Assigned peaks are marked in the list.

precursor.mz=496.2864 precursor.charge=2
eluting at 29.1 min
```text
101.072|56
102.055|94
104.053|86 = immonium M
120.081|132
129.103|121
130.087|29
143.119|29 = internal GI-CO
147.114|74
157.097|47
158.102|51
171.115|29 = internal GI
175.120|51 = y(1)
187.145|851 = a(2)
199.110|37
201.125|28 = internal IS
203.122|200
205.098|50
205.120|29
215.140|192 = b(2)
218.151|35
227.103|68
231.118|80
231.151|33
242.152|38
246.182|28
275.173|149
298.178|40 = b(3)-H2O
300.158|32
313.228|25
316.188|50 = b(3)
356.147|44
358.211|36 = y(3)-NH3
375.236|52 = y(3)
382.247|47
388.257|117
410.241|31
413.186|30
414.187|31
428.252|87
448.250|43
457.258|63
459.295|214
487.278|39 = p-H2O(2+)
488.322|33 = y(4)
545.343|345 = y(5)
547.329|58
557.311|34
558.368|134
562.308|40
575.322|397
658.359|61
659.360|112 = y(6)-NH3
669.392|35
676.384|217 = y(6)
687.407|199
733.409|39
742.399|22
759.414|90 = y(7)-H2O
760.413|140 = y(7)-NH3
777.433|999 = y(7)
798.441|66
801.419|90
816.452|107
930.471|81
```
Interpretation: TITMGISLR
Confidence: confident
PTMs: none
Formula: C42H78N12O13S
Precursor mass error: +5.1 ppm
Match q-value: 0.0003
Order taken from the database: T1-I2, S7-L8
Further peaks fit a co-eluting peptide: KLADFPEEVALGAK, 3+, precursor 496.61. Ions: 147.11 [y(1)]; 218.15 [y(2)]; 275.17 [y(3)]; 388.26 [y(4)]; 428.25 [b(4)]; 459.30 [y(5)]; 558.37 [y(6)]; 575.32 [b(5)]; 687.41 [y(7)]; 801.42 [b(7)]; 816.45 [y(8)]

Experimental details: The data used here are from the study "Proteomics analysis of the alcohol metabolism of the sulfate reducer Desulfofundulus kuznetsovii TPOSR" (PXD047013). Organism: Desulfofundulus sp. TPOSR. Sample details: strain: TPOSR (DSM 110707); genome: GCF_011393055.1; material: cells; treatment: lactate (20 mM) as electron donor; time: mid-exponential phase. The digest was prepared with trypsin. Acquired on Orbitrap Exploris 480 with HCD.